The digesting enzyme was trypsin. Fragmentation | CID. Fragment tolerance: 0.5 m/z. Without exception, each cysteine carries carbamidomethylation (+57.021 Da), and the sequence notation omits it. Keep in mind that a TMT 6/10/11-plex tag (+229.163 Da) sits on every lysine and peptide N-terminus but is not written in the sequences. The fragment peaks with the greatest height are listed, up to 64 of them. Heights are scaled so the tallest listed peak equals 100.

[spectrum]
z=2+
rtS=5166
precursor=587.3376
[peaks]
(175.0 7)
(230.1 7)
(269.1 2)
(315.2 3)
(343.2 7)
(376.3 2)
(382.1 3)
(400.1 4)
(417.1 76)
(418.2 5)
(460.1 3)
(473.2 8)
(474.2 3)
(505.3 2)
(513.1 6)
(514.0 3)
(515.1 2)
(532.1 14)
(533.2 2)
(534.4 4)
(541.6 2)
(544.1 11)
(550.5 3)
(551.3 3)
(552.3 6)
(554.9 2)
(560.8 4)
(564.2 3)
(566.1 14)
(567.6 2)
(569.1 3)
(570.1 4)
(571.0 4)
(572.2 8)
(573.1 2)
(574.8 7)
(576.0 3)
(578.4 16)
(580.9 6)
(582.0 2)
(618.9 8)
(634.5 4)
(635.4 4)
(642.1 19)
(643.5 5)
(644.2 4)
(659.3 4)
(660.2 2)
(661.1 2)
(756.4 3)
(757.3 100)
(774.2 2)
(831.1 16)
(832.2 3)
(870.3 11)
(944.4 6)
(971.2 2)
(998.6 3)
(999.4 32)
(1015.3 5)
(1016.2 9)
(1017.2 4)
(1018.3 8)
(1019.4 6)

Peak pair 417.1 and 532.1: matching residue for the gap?
Gap 115.0: aspartate (D), residue mass 115.0.

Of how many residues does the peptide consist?
Residue count: 8.

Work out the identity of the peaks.
175.0 y1+, 417.1 y3+, 532.1 y4+, 774.2 y6+, 831.1 y7+, 343.2 b1+, 513.1 b3+, 642.1 b4+, 757.3 b5+, 870.3 b6+, 999.4 b7+, 382.1 b2-H2O+, 315.2 a1+, 578.4 parent-H2O++, 418.2 y3+ iso1, 533.2 y4+ iso1, 832.2 y7+ iso1

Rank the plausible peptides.
LGLEDLER, high

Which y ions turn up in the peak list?
y1, y3, y4, y6 and y7.